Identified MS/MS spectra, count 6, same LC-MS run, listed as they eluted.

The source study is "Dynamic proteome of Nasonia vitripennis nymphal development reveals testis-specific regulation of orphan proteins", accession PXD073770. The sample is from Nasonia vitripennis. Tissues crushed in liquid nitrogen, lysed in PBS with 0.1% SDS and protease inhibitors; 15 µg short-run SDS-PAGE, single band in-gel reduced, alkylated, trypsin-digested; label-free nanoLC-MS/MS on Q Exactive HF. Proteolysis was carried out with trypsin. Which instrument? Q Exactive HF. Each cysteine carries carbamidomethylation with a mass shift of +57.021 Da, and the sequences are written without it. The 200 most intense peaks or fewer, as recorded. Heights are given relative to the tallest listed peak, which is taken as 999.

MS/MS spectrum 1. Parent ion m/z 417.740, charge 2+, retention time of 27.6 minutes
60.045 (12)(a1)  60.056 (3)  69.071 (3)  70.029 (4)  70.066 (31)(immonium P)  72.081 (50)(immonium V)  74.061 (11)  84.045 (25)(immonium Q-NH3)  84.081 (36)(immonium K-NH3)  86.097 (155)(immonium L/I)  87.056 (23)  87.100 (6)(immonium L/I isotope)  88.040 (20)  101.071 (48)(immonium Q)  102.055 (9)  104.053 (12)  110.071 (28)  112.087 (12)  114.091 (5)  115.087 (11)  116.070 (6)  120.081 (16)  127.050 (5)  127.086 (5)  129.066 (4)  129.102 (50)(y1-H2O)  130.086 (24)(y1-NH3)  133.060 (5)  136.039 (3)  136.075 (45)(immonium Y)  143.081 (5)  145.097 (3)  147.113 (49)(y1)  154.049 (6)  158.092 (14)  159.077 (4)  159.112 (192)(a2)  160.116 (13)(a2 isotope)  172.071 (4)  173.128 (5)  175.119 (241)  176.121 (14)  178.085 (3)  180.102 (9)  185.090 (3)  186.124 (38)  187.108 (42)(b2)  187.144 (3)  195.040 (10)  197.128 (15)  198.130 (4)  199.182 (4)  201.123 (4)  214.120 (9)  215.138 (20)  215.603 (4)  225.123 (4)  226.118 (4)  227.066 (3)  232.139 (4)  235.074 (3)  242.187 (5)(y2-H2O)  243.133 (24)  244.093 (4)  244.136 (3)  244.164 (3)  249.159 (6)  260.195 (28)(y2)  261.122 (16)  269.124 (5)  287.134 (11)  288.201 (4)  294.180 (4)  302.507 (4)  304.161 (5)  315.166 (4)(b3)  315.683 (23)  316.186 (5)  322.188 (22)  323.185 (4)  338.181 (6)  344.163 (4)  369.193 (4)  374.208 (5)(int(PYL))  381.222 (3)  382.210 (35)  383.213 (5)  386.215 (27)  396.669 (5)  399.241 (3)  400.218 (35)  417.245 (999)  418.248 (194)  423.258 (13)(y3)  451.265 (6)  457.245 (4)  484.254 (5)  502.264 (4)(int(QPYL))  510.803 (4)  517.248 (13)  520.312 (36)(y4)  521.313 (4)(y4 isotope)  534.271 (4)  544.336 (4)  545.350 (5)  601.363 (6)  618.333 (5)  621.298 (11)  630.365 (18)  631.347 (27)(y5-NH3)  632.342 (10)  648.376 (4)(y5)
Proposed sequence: SVQPYLK [0.99]
Theoretical neutral mass: 833.4647 Da
Measured neutral mass: 833.465 Da

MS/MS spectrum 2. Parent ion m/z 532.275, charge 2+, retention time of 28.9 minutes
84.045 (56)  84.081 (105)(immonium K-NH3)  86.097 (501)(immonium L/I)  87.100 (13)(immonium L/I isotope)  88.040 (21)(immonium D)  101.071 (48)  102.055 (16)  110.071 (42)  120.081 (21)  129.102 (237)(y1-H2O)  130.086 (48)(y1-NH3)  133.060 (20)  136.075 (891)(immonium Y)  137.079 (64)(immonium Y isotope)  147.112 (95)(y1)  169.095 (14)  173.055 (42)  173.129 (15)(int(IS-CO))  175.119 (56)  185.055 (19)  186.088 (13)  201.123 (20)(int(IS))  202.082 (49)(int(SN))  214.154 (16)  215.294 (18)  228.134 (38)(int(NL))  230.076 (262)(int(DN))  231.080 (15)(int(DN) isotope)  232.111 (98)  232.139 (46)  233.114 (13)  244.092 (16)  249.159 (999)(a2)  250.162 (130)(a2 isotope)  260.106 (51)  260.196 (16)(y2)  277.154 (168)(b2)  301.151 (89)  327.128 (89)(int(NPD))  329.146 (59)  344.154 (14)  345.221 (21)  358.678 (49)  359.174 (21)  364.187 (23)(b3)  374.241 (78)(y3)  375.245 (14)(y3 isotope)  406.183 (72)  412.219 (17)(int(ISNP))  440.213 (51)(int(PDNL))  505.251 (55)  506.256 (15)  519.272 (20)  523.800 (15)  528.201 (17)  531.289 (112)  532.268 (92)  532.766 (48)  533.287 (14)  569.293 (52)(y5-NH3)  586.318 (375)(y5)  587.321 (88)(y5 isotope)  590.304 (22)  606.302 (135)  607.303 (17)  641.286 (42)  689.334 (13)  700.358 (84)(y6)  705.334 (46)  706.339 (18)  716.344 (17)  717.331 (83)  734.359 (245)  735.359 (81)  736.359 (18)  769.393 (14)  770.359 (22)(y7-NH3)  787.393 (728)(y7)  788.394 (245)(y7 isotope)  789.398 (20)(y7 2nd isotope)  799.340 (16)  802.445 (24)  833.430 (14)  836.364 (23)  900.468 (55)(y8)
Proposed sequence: YISNPDNLK [0.99]
Theoretical neutral mass: 1062.5346 Da
Measured neutral mass: 1062.535 Da

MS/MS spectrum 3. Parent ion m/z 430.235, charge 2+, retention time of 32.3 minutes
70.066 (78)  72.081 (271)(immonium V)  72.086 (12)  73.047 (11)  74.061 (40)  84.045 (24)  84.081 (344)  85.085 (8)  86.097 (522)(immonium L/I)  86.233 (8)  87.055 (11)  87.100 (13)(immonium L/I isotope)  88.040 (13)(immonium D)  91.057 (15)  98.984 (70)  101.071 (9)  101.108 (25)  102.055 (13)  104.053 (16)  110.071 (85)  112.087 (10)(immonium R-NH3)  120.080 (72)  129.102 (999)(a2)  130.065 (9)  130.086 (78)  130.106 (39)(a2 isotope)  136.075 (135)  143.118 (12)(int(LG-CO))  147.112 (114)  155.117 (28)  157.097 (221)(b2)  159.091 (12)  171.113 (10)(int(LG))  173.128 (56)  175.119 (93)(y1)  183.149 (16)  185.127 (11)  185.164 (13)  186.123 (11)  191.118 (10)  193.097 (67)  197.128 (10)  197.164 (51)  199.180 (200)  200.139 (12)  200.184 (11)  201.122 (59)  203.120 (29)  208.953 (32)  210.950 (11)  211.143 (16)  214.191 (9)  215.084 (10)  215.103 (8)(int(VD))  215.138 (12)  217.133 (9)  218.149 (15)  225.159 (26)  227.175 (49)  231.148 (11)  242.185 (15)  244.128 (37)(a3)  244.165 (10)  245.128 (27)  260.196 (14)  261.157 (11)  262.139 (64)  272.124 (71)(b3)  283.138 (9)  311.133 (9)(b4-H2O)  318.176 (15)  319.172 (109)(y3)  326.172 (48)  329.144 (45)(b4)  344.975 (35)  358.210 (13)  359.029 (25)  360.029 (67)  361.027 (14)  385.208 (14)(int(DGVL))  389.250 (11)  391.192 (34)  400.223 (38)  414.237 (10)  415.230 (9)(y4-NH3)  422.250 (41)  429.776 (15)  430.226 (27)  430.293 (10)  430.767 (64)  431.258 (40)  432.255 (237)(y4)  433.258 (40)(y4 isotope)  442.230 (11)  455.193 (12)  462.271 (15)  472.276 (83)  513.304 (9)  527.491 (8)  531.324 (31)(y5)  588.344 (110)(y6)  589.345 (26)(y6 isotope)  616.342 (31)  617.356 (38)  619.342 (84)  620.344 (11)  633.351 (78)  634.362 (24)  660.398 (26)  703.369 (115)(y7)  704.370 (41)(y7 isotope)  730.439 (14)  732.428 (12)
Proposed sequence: GVDGVLGSR [0.99]
Theoretical neutral mass: 858.4559 Da
Measured neutral mass: 858.455 Da

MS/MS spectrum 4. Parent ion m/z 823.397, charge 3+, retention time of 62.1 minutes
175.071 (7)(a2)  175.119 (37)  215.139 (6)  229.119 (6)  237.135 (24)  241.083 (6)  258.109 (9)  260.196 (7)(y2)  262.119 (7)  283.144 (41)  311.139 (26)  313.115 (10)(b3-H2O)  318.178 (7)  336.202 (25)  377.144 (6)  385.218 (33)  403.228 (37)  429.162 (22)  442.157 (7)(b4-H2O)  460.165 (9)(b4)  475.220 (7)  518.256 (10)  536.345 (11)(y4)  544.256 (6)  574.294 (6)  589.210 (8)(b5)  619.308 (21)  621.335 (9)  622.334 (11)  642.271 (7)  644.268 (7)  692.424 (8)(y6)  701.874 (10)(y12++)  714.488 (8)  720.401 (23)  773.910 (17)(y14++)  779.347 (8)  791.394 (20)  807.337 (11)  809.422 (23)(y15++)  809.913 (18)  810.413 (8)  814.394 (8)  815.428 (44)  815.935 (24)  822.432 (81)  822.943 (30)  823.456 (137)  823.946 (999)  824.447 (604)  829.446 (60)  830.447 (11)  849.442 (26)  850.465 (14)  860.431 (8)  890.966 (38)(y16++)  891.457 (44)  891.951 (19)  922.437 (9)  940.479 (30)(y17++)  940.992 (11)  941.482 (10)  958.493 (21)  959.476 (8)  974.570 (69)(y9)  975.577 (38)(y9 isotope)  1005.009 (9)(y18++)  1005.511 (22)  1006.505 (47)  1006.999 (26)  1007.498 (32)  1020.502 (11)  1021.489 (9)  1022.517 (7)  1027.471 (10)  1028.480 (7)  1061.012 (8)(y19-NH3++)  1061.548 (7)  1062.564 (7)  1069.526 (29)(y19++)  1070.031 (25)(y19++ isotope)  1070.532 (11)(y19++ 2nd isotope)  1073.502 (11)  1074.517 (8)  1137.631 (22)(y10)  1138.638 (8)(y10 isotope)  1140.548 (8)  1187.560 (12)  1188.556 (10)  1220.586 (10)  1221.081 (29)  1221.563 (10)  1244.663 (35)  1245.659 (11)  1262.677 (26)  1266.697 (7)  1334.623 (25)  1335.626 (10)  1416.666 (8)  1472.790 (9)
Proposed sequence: DSQEEVYAGSHQYPGQGVYLLK [0.99]
Theoretical neutral mass: 2467.1656 Da
Measured neutral mass: 2467.169 Da

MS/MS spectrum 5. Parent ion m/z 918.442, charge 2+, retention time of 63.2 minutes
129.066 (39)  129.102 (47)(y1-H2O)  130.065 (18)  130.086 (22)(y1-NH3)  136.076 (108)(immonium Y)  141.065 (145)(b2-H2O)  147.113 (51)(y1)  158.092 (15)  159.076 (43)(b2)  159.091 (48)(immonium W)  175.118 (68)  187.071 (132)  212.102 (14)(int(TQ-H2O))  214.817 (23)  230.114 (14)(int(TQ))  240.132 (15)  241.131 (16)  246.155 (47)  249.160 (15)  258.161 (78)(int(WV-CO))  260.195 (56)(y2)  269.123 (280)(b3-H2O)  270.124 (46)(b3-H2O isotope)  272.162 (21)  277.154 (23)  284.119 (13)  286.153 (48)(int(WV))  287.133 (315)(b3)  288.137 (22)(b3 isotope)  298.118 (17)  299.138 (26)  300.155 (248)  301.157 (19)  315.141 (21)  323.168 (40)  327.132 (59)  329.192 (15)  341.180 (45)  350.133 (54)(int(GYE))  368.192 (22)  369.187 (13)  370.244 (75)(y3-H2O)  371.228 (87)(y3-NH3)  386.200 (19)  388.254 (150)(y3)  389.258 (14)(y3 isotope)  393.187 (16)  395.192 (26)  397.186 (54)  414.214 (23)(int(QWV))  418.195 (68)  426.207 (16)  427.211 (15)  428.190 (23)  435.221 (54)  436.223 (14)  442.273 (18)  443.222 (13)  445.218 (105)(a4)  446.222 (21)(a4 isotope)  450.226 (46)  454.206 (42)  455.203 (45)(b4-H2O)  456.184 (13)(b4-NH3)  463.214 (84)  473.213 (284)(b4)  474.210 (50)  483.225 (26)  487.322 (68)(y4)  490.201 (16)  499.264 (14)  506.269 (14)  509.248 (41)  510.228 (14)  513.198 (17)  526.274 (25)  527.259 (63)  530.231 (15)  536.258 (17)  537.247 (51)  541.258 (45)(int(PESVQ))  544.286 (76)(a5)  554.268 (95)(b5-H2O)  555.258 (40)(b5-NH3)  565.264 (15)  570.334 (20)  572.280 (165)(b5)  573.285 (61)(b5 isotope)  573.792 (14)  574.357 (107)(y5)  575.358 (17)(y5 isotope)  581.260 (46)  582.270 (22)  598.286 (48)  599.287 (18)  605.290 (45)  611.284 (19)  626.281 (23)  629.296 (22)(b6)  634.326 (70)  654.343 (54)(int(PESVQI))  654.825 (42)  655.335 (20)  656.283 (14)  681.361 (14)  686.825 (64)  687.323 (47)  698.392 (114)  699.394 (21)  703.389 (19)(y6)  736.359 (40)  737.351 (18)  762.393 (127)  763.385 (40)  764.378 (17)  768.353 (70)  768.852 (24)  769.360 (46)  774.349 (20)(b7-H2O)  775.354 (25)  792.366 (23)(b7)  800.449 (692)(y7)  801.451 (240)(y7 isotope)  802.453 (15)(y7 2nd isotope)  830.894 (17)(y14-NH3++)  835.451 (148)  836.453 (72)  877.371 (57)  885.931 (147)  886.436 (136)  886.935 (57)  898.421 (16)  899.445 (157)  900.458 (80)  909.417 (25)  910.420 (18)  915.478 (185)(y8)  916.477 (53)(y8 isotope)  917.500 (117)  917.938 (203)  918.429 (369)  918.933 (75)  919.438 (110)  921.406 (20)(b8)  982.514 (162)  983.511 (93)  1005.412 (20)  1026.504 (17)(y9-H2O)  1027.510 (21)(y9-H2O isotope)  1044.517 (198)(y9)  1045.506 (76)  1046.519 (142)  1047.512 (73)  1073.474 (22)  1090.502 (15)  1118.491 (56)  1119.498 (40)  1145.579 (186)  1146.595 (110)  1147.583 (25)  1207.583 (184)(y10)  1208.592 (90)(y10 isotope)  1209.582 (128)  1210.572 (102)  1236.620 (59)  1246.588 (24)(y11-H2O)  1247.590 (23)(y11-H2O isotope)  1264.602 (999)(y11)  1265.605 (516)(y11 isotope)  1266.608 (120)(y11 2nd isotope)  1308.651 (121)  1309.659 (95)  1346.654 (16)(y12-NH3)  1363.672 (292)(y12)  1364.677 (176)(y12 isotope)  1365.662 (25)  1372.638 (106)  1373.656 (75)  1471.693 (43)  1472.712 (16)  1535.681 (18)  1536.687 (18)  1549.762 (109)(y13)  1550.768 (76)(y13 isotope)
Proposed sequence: GTQWVGYEDPESVQIK [0.99]
Theoretical neutral mass: 1834.8737 Da
Measured neutral mass: 1834.869 Da
Another precursor seems to contribute: GELYYYFHQQLM[+15.9949]AR (2+, m/z 917.93): 175.12 is y1, 187.07 is b2, 246.16 is y2, 300.16 is b3, 463.21 is b4, 626.28 is b5, 762.39 is y6, 899.45 is y7, 1046.52 is y8, 1073.47 is b8, 1209.58 is y9, 1372.64 is y10

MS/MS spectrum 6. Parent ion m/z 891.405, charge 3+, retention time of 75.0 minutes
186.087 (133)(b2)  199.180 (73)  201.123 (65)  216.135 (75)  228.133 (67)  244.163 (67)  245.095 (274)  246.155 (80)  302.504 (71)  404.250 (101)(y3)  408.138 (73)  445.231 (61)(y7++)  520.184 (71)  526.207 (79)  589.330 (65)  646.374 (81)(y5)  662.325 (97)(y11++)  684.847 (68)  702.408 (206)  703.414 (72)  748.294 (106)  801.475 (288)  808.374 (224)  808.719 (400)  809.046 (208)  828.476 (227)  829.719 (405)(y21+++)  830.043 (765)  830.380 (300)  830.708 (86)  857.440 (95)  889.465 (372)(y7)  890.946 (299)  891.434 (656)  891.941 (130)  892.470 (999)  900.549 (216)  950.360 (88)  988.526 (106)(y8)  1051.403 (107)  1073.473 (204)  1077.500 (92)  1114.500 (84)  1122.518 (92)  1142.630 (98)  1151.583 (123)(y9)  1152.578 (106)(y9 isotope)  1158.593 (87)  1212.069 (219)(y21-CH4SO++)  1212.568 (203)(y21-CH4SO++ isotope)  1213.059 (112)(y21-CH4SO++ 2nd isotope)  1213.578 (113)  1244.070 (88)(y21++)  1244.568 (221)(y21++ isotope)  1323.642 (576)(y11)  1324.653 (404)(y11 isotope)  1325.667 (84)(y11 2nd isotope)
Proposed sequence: GQPM[+15.9949]QM[+15.9949]LDSDTIGDYVNEIEKEK [0.90]
Theoretical neutral mass: 2671.1993 Da
Measured neutral mass: 2671.193 Da